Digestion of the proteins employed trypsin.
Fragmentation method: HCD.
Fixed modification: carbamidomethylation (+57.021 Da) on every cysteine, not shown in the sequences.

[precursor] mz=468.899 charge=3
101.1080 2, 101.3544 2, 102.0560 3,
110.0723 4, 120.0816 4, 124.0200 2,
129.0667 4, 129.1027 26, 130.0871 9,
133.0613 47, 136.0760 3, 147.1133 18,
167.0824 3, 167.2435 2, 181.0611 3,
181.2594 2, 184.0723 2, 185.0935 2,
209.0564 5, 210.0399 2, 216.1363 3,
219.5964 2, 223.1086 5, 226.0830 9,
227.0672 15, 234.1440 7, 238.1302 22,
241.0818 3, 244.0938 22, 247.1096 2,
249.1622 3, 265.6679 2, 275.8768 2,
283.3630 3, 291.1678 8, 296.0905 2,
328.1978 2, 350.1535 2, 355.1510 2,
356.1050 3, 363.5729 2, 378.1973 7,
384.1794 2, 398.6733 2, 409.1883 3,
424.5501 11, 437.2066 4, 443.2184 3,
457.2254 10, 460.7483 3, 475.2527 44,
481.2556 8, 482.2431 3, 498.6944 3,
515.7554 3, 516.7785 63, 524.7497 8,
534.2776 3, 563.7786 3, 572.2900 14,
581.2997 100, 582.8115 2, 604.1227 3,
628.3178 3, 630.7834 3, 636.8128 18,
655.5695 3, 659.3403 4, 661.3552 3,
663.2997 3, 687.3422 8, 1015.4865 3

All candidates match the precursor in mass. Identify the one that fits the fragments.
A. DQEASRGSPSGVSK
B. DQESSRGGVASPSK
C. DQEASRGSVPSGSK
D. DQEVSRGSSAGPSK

Pick C, DQEASRGSVPSGSK. For the b and y ions, the match counts are 7 for A, 5 for B, 11 for C and 5 for D.

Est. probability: 0.99
Fragment ions: {"immonium K": 101.1080, "immonium E": 102.0560, "y1-H2O": 129.1027, "y1-NH3": 130.0871, "y1": 147.1133, "internal PS-H2O": 167.0824, "internal PS": 185.0935, "y2-H2O": 216.1363, "b2-H2O": 226.0830, "b2-NH3": 227.0672, "y2": 234.1440, "y5 2+": 238.1302, "b2": 244.0938, "y3": 291.1678, "y4": 378.1973, "y5": 475.2527, "y10 2+": 481.2556, "y11 2+": 516.7785, "y12-H2O 2+": 572.2900, "y12 2+": 581.2997, "y13-NH3 2+": 636.8128, "y7": 661.3552}